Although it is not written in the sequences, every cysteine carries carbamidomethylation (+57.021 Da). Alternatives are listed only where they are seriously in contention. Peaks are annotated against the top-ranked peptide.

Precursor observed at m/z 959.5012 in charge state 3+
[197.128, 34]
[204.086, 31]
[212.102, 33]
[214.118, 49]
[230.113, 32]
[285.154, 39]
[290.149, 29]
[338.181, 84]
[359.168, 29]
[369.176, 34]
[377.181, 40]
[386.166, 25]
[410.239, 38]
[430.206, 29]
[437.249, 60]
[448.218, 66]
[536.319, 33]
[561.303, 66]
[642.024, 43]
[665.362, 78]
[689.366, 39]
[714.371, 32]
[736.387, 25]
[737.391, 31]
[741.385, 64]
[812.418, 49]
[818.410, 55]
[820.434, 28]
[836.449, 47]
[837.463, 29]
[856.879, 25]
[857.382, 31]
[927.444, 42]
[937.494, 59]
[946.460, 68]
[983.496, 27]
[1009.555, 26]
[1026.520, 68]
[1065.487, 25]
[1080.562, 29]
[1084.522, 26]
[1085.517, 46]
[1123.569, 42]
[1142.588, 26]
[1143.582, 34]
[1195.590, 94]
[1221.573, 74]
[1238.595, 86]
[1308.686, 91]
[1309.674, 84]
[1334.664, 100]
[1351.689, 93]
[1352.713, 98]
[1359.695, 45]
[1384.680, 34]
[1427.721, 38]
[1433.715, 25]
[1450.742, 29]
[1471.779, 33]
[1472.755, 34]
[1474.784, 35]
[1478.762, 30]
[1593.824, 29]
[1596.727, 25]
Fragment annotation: {"int. PV": 197.128, "b3-H2O": 212.102, "int. VN": 214.118, "b3": 230.113, "int. VNA": 285.154, "int. AFA": 290.149, "y2": 338.181, "b4-H2O": 359.168, "b4": 377.181, "int. QEQ": 386.166, "int. PVVN": 410.239, "b5-H2O": 430.206, "y3": 437.249, "b5": 448.218, "y4": 536.319, "b6": 561.303, "y5": 665.362, "b7": 689.366, "b8": 818.410, "y6": 836.449, "y7": 937.494, "b9": 946.460, "y9": 1123.569, "b11": 1142.588, "b11 iso1": 1143.582, "y10-NH3": 1221.573, "y10": 1238.595, "y11-NH3": 1334.664, "y11": 1351.689, "y24 2+": 1359.695, "y12-NH3": 1433.715, "y12": 1450.742}
Peptide matches:
#1 ASAFALQEQPVVNAVIDDATK[+43.0058]EVVYR (probable)
Formula: C127H202N34O42
Monoisotopic mass: 2875.4716 Da
Error: +3.5 ppm
Intensity explained: 54%
Bond coverage: 19 of 25
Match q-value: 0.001

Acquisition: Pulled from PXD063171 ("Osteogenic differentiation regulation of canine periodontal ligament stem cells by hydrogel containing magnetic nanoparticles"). The sample analysed here came from Canis lupus lupus. Sample conditions: material: periodontal ligament stem cells. Cleavage enzyme: trypsin. Mass spectrometer used: Q Exactive.